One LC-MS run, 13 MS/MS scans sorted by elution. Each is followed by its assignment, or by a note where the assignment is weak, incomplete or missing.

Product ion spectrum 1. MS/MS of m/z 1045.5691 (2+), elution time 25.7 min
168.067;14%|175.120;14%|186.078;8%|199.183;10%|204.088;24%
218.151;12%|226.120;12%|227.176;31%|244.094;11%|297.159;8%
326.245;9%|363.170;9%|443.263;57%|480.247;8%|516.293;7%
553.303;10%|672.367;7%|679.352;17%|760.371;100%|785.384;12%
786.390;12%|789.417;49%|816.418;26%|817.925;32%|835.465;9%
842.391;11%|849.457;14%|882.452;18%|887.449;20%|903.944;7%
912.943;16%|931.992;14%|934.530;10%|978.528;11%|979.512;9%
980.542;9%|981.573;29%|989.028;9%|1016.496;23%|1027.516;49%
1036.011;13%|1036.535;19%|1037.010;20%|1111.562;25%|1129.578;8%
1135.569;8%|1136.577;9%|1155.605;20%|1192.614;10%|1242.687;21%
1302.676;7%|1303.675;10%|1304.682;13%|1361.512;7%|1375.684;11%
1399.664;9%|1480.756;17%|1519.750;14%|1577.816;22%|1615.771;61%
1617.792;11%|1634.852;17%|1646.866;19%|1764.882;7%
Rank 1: LLVEGPPEVKPEETQPQAK as its M+1 isotope (very strong)
Modified residues: none
Bonds covered: 11 of 18
Stretches of unproven order: P7-E8, P11-E13, T14-Q15, P16-Q17, A18-K19
Interpreted peaks: 218.151 -> y(2), 443.263 -> y(4), 672.367 -> y(6), 1027.516 -> y(9), 1155.605 -> y(10), 1480.756 -> y(13), 1577.816 -> y(14), 789.417 -> y(14)^2+, 1634.852 -> y(15), 817.925 -> y(15)^2+, 882.452 -> y(16)^2+, 931.992 -> y(17)^2+, 227.176 -> b(2), 326.245 -> b(3), 835.465 -> b(8), 934.530 -> b(9), 1646.866 -> b(15), 1617.792 -> y(15)-17, 979.512 -> y(18)-18^2+, 199.183 -> a(2), 1036.535 -> prec-17^2+, 297.159 -> internal-PQA

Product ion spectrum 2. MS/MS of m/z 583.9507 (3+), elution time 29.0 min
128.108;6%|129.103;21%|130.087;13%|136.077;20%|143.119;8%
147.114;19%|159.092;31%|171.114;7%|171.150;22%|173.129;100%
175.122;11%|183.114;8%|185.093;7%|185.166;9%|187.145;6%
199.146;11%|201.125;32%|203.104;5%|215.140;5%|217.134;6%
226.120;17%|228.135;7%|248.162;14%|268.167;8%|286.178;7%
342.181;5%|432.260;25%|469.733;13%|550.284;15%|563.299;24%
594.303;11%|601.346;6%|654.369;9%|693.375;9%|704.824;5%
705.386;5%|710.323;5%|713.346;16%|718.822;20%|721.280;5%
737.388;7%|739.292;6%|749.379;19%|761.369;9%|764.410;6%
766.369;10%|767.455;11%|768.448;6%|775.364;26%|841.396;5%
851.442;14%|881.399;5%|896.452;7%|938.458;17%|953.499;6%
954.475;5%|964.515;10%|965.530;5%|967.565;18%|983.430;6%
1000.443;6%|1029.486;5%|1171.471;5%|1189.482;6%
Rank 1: QASAHSSSPFWMGLSR as its M+1 isotope (strong)
Modified residues: none
Bonds covered: 6 of 15
Stretches of unproven order: Q1-A2, S3-P9, G13-S15
Interpreted peaks: 175.122 -> y(1), 432.260 -> y(4), 563.299 -> y(5), 749.379 -> y(6), 896.452 -> y(7), 775.364 -> y(14)^2+, 1000.443 -> b(10), 766.369 -> y(14)-18^2+, 739.292 -> b(8)-17, 983.430 -> b(10)-17, 159.092 -> immonium W

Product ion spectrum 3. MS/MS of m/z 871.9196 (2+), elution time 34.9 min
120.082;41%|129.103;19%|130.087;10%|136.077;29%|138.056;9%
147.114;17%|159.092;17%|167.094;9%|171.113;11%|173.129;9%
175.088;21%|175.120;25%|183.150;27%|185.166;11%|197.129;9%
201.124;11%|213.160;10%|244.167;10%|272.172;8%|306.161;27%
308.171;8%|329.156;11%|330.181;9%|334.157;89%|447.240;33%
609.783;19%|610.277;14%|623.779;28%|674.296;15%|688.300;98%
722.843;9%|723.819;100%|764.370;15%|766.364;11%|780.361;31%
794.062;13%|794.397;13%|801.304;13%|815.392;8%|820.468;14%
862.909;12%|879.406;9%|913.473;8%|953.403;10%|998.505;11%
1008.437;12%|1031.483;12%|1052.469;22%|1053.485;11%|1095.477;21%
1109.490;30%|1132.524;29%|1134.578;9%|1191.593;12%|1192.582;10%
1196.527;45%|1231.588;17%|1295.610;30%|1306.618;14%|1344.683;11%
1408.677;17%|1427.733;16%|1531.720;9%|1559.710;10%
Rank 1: FWLVTSEDGNM(ox)VTAR as its M+1 isotope (very strong)
Modified residues: oxidation on M11
Bonds covered: 8 of 14
Stretches of unproven order: F1-W2, G9-A14
Interpreted peaks: 175.120 -> y(1), 764.370 -> y(7), 879.406 -> y(8), 1008.437 -> y(9), 1095.477 -> y(10), 1196.527 -> y(11), 1408.677 -> y(13), 334.157 -> b(2), 447.240 -> b(3), 330.181 -> y(3)-17, 1031.483 -> y(10)-64, 1132.524 -> y(11)-64, 1231.588 -> y(12)-64, 1344.683 -> y(13)-64, 306.161 -> a(2), 862.909 -> prec-17^2+, 120.082 -> immonium F, 159.092 -> immonium W

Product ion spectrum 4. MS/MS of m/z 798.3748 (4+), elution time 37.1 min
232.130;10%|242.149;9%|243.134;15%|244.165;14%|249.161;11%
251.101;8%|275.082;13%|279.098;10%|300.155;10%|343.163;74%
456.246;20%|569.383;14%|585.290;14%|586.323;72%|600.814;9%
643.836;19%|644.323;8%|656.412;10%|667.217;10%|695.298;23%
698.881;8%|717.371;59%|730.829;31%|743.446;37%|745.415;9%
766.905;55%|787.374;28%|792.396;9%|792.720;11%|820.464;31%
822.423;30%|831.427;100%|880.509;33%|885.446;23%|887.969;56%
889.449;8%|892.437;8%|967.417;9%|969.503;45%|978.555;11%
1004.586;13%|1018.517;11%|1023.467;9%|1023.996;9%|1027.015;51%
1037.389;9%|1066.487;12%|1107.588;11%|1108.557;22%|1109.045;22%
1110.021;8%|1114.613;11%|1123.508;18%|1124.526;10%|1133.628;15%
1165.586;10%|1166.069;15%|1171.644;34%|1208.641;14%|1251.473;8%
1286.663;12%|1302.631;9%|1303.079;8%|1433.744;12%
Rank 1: DVQLEGGC(cam)N(deam)YDYIEVFDGPHHSSPLIAR as its M+1 isotope (moderate); alternatively DVQLEGGC(cam)NYDYIEVFDGPHHSSPLIAR as its M+2 isotope (very weak)
Deamidation and a 13C precursor both add about 1 Da.
Interpreted peaks (top candidate): 569.383 -> y(5), 656.412 -> y(6), 743.446 -> y(7), 880.509 -> y(8), 1114.613 -> y(10), 1171.644 -> y(11), 586.323 -> y(11)^2+, 1286.663 -> y(12), 643.836 -> y(12)^2+, 1433.744 -> y(13), 717.371 -> y(13)^2+, 766.905 -> y(14)^2+, 831.427 -> y(15)^2+, 887.969 -> y(16)^2+, 969.503 -> y(17)^2+, 1027.015 -> y(18)^2+, 1108.557 -> y(19)^2+, 1166.069 -> y(20)^2+, 343.163 -> b(3), 456.246 -> b(4), 585.290 -> b(5), 822.423 -> y(15)-18^2+, 242.149 -> internal-QL, 243.134 -> internal-LE, 275.082 -> internal-GGC(cam), 279.098 -> internal-N(deam)Y, 300.155 -> internal-LEG

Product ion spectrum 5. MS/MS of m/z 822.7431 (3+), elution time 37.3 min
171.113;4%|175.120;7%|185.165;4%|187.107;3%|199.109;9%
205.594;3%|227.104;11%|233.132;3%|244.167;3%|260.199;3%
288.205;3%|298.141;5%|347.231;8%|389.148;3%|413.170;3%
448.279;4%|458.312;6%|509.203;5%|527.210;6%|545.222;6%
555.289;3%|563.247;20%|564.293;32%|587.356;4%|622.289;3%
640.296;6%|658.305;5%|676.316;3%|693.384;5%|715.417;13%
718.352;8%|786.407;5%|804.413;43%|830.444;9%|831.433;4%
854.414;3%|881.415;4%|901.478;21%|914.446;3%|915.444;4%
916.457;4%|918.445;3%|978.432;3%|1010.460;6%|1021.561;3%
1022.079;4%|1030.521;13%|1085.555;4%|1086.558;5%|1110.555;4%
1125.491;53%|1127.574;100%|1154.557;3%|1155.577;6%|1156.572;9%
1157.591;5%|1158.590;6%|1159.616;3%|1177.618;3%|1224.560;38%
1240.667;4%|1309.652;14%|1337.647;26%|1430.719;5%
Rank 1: FGDRLEYEDVIPEADQEGIIR as its M+2 isotope (very strong)
Modified residues: none
Bonds covered: 14 of 20
Stretches of unproven order: F1-E6, G18-I19
Interpreted peaks: 175.120 -> y(1), 288.205 -> y(2), 458.312 -> y(4), 587.356 -> y(5), 715.417 -> y(6), 830.444 -> y(7), 901.478 -> y(8), 1030.521 -> y(9), 1127.574 -> y(10), 564.293 -> y(10)^2+, 1240.667 -> y(11), 718.352 -> b(6), 881.415 -> b(7), 1010.460 -> b(8), 1125.491 -> b(9), 563.247 -> b(9)^2+, 1224.560 -> b(10), 1337.647 -> b(11), 1110.555 -> y(10)-17, 555.289 -> y(10)-18^2+, 1309.652 -> a(11), 171.113 -> internal-GI, 199.109 -> internal-PE-28, 227.104 -> internal-PE, 298.141 -> internal-PEA, 413.170 -> internal-PEAD

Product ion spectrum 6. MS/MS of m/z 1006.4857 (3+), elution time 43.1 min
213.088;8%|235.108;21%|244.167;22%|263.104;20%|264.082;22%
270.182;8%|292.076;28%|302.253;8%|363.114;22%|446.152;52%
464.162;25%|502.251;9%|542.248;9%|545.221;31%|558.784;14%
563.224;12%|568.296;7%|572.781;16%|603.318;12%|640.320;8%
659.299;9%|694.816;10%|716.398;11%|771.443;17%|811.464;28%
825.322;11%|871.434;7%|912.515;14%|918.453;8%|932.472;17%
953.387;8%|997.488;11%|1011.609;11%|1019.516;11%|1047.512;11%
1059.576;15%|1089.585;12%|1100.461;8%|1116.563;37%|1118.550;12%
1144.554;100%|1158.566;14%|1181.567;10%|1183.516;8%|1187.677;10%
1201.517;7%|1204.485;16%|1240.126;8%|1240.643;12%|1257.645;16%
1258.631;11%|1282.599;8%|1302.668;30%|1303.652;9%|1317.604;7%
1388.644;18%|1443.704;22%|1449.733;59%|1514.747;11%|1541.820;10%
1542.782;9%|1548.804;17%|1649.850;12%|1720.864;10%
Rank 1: ISDSNSLENDELALAGELPDSEIGEEIR as its M+2 isotope (strong)
Modified residues: none
Bonds covered: 11 of 27
Stretches of unproven order: I1-E11, G16-E17, S21-E22, G24-R28
Interpreted peaks: 603.318 -> y(5), 716.398 -> y(6), 932.472 -> y(8), 1047.512 -> y(9), 1144.554 -> y(10), 572.781 -> y(10)^2+, 1257.645 -> y(11), 1443.704 -> y(13), 1514.747 -> y(14), 1204.485 -> b(11), 1317.604 -> b(12), 1388.644 -> b(13), 1019.516 -> y(19)-18^2+, 542.248 -> internal-PDSEI

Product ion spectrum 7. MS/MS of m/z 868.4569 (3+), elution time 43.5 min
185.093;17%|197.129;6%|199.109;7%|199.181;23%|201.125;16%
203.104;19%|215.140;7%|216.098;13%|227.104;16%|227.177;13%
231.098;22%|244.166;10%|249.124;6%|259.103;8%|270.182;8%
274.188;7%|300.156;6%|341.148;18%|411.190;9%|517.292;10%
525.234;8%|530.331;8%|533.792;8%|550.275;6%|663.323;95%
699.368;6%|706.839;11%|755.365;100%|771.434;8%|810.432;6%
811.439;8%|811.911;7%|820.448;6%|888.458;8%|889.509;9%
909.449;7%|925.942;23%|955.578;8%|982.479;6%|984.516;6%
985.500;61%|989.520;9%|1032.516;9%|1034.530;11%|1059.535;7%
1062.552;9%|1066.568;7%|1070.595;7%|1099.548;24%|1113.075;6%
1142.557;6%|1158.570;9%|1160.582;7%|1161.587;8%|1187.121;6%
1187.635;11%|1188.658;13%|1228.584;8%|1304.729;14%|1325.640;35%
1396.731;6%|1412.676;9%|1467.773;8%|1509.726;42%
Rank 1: TEFTFSDYVQWKDPDVLLATVK as its M+1 isotope (weak)
Interpreted peaks: 955.578 -> y(9), 1070.595 -> y(10), 1062.552 -> y(18)^2+, 1113.075 -> y(19)^2+, 231.098 -> b(2), 1228.584 -> b(21)^2+, 201.125 -> y(4)-17^2+, 203.104 -> a(2)

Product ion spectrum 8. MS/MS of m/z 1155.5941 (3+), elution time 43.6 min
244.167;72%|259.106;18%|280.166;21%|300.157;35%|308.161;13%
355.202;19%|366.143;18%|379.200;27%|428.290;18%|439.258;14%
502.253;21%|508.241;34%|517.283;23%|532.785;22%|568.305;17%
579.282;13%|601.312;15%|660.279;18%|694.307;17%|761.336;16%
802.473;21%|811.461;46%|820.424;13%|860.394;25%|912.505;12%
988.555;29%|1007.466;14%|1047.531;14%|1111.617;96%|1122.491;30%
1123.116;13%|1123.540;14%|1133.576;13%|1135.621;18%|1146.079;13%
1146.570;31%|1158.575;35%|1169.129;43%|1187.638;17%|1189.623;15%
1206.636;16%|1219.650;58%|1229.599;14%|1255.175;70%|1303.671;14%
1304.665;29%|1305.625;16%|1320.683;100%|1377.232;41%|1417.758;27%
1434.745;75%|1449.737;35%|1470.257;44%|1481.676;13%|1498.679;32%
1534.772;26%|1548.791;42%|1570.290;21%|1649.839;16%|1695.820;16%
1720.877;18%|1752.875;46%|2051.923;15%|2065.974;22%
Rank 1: EPVAEADIMATN(deam)GVVYAINTVLQPPANRPQER (strong)
Modified residues: deamidation on N12
Bonds covered: 11 of 31
Stretches of unproven order: E1-V3, G13-Q23, P24-R32
Interpreted peaks: 532.785 -> y(9)^2+, 1111.617 -> y(20)^2+, 1169.129 -> y(21)^2+, 1219.650 -> y(22)^2+, 1255.175 -> y(23)^2+, 1320.683 -> y(24)^2+, 1377.232 -> y(25)^2+, 1434.745 -> y(26)^2+, 1470.257 -> y(27)^2+, 1534.772 -> y(28)^2+, 1570.290 -> y(29)^2+, 1047.531 -> y(9)-17, 308.161 -> b(3)-18, 379.200 -> b(4)-18, 508.241 -> b(5)-18, 579.282 -> b(6)-18, 694.307 -> b(7)-18, 1481.676 -> b(15)-17, 300.157 -> internal-VAE

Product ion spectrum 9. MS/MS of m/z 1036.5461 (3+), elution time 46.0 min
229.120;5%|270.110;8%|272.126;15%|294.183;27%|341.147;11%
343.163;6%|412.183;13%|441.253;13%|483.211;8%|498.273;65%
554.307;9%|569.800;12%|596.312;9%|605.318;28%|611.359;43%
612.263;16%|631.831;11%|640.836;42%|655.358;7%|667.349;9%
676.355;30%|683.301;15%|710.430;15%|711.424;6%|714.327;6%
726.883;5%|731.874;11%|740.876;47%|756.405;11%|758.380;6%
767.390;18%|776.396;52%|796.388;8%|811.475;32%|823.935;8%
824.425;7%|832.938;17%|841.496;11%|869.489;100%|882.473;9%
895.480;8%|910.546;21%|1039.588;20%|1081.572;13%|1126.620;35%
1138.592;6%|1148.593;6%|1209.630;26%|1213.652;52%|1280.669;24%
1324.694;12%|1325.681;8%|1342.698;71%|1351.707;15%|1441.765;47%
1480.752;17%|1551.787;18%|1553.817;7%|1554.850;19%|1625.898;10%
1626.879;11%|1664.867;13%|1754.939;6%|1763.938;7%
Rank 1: RTGPAATTLPDGAAAEALVESSEVTVIGFFK as its M+2 isotope (very strong)
Modified residues: none
Bonds covered: 23 of 30
Stretches of unproven order: R1-A6, P10-D11, F30-K31
Interpreted peaks: 294.183 -> y(2), 441.253 -> y(3), 498.273 -> y(4), 611.359 -> y(5), 710.430 -> y(6), 811.475 -> y(7), 910.546 -> y(8), 1039.588 -> y(9), 1126.620 -> y(10), 1213.652 -> y(11), 1342.698 -> y(12), 1441.765 -> y(13), 1554.850 -> y(14), 1625.898 -> y(15), 1754.939 -> y(16), 554.307 -> b(6), 655.358 -> b(7), 756.405 -> b(8), 869.489 -> b(9), 1081.572 -> b(11), 1138.592 -> b(12), 569.800 -> b(12)^2+, 1209.630 -> b(13), 605.318 -> b(13)^2+, 1280.669 -> b(14), 640.836 -> b(14)^2+, 1351.707 -> b(15), 676.355 -> b(15)^2+, 1480.752 -> b(16), 740.876 -> b(16)^2+, 1551.787 -> b(17), 776.396 -> b(17)^2+, 1664.867 -> b(18), 832.938 -> b(18)^2+, 1763.938 -> b(19), 882.473 -> b(19)^2+, 1324.694 -> y(12)-18, 1325.681 -> y(12)-17, 596.312 -> b(13)-18^2+, 631.831 -> b(14)-18^2+, 667.349 -> b(15)-18^2+, 731.874 -> b(16)-18^2+, 767.390 -> b(17)-18^2+, 823.935 -> b(18)-18^2+, 824.425 -> b(18)-17^2+, 841.496 -> a(9), 229.120 -> internal-VE, 270.110 -> internal-PDG, 272.126 -> internal-AAE, 341.147 -> internal-PDGA, 343.163 -> internal-AAAE, 412.183 -> internal-PDGAA

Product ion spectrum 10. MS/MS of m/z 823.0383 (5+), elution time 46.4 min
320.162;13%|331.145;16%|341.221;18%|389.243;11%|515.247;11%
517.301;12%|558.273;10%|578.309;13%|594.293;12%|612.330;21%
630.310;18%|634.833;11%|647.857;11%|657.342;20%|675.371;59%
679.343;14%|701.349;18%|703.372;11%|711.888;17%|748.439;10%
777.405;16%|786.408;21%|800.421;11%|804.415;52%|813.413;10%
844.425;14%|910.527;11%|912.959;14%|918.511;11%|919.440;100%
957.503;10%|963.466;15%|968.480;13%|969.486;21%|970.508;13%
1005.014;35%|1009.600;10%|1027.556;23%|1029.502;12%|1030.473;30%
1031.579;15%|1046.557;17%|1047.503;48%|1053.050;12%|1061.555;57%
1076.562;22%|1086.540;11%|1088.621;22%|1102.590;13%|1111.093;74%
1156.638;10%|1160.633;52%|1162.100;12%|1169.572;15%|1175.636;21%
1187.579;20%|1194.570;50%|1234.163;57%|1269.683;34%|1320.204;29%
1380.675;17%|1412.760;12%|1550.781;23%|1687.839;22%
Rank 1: AMQGGLVGKDETVALTAFVVIALHHGLSVFQDEGTQELK as its M+2 isotope (very strong)
Modified residues: none
Bonds covered: 25 of 38
Stretches of unproven order: A1-Q3, G4-L6, G8-E11, V13-A14, G26-L27, S28-V29, G34-T35, E37-K39
Interpreted peaks: 389.243 -> y(3), 517.301 -> y(4), 675.371 -> y(6), 804.415 -> y(7), 919.440 -> y(8), 1047.503 -> y(9), 1194.570 -> y(10), 1380.675 -> y(12), 1550.781 -> y(14), 1687.839 -> y(15), 844.425 -> y(15)^2+, 912.959 -> y(16)^2+, 969.486 -> y(17)^2+, 1005.014 -> y(18)^2+, 1061.555 -> y(19)^2+, 1111.093 -> y(20)^2+, 1160.633 -> y(21)^2+, 1234.163 -> y(22)^2+, 1269.683 -> y(23)^2+, 1320.204 -> y(24)^2+, 331.145 -> b(3), 558.273 -> b(6), 657.342 -> b(7), 1086.540 -> b(11), 1187.579 -> b(12), 594.293 -> b(12)^2+, 679.343 -> b(14)^2+, 786.408 -> b(16)^2+, 1102.590 -> b(32)^3+, 1030.473 -> y(9)-17, 515.247 -> y(9)-18^2+, 1053.050 -> y(19)-17^2+, 1169.572 -> b(12)-18, 777.405 -> b(16)-18^2+, 813.413 -> b(17)-17^2+, 320.162 -> internal-TAF

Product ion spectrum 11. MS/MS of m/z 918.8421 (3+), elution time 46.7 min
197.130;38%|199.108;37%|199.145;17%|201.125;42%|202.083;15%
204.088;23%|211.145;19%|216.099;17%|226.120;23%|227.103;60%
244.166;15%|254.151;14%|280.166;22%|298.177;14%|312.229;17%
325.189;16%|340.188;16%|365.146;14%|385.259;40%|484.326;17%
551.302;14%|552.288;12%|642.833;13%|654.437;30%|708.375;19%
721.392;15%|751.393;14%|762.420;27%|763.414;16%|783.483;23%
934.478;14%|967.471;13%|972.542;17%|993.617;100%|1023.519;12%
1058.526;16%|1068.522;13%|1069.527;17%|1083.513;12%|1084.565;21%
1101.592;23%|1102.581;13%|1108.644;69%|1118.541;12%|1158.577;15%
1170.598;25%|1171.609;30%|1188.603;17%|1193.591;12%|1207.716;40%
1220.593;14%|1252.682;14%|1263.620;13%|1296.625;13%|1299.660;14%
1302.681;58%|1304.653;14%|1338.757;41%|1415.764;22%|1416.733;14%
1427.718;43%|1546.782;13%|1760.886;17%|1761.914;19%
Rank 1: DVTVHPLPLESNIMVDPLEAVVPLR as its M+1 isotope (very strong)
Modified residues: none
Bonds covered: 13 of 24
Stretches of unproven order: D1-H5, P6-L7, P8-L9, S11-N12, P17-L18, A20-V21, P23-R25
Interpreted peaks: 385.259 -> y(3), 484.326 -> y(4), 654.437 -> y(6), 783.483 -> y(7), 993.617 -> y(9), 1108.644 -> y(10), 1207.716 -> y(11), 1338.757 -> y(12), 552.288 -> b(5), 762.420 -> b(7), 972.542 -> b(9), 1101.592 -> b(10), 551.302 -> b(10)^2+, 1302.681 -> b(12), 1415.764 -> b(13), 708.375 -> b(13)^2+, 1546.782 -> b(14), 1760.886 -> b(16), 1170.598 -> b(11)-18, 642.833 -> b(12)-18^2+, 197.130 -> internal-VP, 199.145 -> internal-VV, 201.125 -> internal-VT, 202.083 -> internal-SN, 211.145 -> internal-PL, 340.188 -> internal-PLE, 1171.609 -> b(11)-18 M+1

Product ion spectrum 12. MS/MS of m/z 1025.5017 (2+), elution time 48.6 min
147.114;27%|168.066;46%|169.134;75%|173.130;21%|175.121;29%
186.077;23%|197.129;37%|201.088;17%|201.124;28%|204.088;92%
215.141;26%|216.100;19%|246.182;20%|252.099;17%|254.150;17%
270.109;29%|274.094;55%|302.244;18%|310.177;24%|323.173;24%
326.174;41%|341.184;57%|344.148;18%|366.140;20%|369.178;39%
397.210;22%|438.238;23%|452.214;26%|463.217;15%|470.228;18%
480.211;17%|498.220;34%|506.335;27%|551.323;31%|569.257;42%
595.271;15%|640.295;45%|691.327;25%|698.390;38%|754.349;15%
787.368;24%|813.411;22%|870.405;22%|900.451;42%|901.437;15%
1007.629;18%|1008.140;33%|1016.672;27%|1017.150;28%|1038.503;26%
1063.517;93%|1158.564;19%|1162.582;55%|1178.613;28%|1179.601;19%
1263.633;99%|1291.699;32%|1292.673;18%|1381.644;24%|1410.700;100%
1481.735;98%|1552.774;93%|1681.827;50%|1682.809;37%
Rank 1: N(deam)GPVEAAFTVYSDFLQYK (very strong)
Modified residues: deamidation on N1
Bonds covered: 15 of 17
Stretches of unproven order: N1-P3
Interpreted peaks: 147.114 -> y(1), 310.177 -> y(2), 438.238 -> y(3), 551.323 -> y(4), 698.390 -> y(5), 813.411 -> y(6), 900.451 -> y(7), 1063.517 -> y(8), 1162.582 -> y(9), 1263.633 -> y(10), 1410.700 -> y(11), 1481.735 -> y(12), 1552.774 -> y(13), 1681.827 -> y(14), 270.109 -> b(3), 369.178 -> b(4), 498.220 -> b(5), 569.257 -> b(6), 640.295 -> b(7), 787.368 -> b(8), 252.099 -> b(3)-18, 480.211 -> b(5)-18, 870.405 -> b(9)-18, 341.184 -> a(4), 470.228 -> a(5), 169.134 -> internal-PV-28, 173.130 -> internal-TV-28, 197.129 -> internal-PV, 201.088 -> internal-EA, 201.124 -> internal-TV, 254.150 -> internal-GPV, 326.174 -> internal-PVE, 397.210 -> internal-PVEA, 463.217 -> internal-SDFL

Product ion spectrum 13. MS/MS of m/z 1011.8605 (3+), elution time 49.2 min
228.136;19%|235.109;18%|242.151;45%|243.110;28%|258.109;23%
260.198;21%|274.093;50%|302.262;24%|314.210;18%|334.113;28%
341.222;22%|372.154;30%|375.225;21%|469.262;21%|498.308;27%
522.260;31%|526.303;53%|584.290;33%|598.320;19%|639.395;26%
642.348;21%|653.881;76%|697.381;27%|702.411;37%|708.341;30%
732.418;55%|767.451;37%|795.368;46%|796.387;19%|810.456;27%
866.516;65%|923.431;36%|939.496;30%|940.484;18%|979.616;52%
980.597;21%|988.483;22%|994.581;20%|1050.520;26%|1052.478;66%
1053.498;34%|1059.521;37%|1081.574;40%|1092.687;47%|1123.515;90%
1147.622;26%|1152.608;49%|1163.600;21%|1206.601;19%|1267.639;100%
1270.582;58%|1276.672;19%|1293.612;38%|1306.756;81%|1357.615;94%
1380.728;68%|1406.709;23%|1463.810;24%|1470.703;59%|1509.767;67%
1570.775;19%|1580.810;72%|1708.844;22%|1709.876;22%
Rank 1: LAGGAGVLQVLLNQEVLSFAEQSWM(ox)DLK as its M+1 isotope (moderate); alternatively LAGGAGVLQVLLN(deam)QEVLSFAEQSWM(ox)DLK (very weak); alternatively LAGGAGVLQVLLNQ(deam)EVLSFAEQSWM(ox)DLK (very weak)
Deamidation and a 13C precursor both add about 1 Da.
Interpreted peaks (top candidate): 260.198 -> y(2), 375.225 -> y(3), 522.260 -> y(4), 708.341 -> y(5), 795.368 -> y(6), 923.431 -> y(7), 1052.478 -> y(8), 1123.515 -> y(9), 1270.582 -> y(10), 1357.615 -> y(11), 1470.703 -> y(12), 242.151 -> b(3), 526.303 -> b(7), 639.395 -> b(8), 767.451 -> b(9), 866.516 -> b(10), 1092.687 -> b(12), 1463.810 -> b(15), 988.483 -> y(8)-64, 1059.521 -> y(9)-64, 1293.612 -> y(11)-64, 1406.709 -> y(12)-64, 498.308 -> a(7), 228.136 -> internal-AGV, 243.110 -> internal-GGAG, 341.222 -> internal-VLQ, 372.154 -> internal-NQE

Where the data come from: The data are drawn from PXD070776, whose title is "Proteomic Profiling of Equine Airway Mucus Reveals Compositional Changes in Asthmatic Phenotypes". The sample was obtained from Equus caballus. Conditions of this sample: material: airway mucus from bronchoalveolar lavage fluid; extract: Alcian Blue precipitated mucus pellet, FASP tryptic digest. Protein cleavage by trypsin. Instrument used: Q Exactive HF. Fragmentation used: HCD.